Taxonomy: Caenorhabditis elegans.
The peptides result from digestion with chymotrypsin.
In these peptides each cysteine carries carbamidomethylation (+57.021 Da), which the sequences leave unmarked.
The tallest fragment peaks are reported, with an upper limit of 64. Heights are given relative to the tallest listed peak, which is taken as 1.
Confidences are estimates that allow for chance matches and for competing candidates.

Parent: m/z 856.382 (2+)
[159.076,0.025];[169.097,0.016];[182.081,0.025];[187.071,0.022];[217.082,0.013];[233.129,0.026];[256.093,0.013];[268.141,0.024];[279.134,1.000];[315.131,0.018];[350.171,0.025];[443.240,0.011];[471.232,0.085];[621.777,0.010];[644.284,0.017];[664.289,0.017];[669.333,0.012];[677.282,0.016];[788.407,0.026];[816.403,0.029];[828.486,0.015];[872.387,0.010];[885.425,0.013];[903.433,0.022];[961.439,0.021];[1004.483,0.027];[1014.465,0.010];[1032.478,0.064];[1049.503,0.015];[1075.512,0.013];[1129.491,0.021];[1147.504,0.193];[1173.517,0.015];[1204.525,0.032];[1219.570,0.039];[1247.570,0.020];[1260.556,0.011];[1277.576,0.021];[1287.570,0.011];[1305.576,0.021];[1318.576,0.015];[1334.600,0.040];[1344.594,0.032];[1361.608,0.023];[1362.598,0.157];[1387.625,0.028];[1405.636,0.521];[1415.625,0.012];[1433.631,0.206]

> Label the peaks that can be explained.
y1 182.081
y2 279.134
y3 350.171
b2 187.071
b3 315.131
b4 471.232
b6 669.333
b7 816.403
b8 903.433
b9 1032.478
b10 1147.504
b11 1204.525
b12 1305.576
b13 1362.598
b14 1433.631
b8-18 885.425
b9-18 1014.465
b10-18 1129.491
b12-18 1287.570
b12-18(2+) 644.284
b13-18 1344.594
b14-18 1415.625
a2 159.076
a4 443.240
a7 788.407
a9 1004.483
a12 1277.576
a13 1334.600
a14 1405.636
int(AP) 169.097
int(SE) 217.082
int(PTFSED) 677.282

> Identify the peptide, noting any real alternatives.
1) GEQRPTFSEDGTGAPY: secure

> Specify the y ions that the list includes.
y1, y2 and y3.

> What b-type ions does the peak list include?
b2, b3, b4, b6, b7, b8, b9, b10, b11, b12, b13 and b14.